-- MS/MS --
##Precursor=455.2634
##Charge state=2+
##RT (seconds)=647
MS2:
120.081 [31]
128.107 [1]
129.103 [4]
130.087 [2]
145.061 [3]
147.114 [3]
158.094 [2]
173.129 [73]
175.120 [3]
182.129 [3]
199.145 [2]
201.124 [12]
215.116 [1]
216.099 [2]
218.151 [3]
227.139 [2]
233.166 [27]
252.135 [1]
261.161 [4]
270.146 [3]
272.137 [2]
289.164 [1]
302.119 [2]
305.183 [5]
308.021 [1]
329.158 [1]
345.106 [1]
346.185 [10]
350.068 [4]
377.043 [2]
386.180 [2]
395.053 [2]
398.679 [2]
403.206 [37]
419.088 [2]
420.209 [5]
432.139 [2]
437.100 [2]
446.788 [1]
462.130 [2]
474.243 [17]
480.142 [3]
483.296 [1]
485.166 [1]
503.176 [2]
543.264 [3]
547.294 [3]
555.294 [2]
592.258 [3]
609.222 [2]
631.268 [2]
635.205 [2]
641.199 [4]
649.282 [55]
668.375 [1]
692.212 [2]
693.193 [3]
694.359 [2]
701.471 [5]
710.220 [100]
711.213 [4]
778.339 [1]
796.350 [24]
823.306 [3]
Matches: {"AGLLHDVGK": "90%"}
Mods: none; Formula: C40H68N12O12; Precursor mass error: +4.7 ppm; Explained intensity: 2%; Protein's organism: Acididesulfobacillus acetoxydans; Neutral mass: 908.512 Da; Stretches of unproven order: A1-L3, H5-G8
Annotated peaks: y1-H2O = 129.10, y1-NH3 = 130.09, y1 = 147.11, y5 = 555.29, y6 = 668.38
Likely co-fragmented peptide: LFGGDDSAK (2+), giving y2 = 218.15, b2 = 261.16, y3 = 305.18, y4 = 420.21, y6 = 592.26, y7 = 649.28, y8 = 796.35

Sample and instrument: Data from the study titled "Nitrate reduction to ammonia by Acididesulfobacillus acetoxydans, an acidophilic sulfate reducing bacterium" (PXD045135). The analysed material came from Acididesulfobacillus acetoxydans. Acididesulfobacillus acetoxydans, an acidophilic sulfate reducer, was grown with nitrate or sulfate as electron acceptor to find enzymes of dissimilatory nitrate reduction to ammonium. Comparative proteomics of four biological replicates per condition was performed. Proteolysis was carried out with trypsin. Instrument: Orbitrap Exploris 480 (fragmentation by HCD).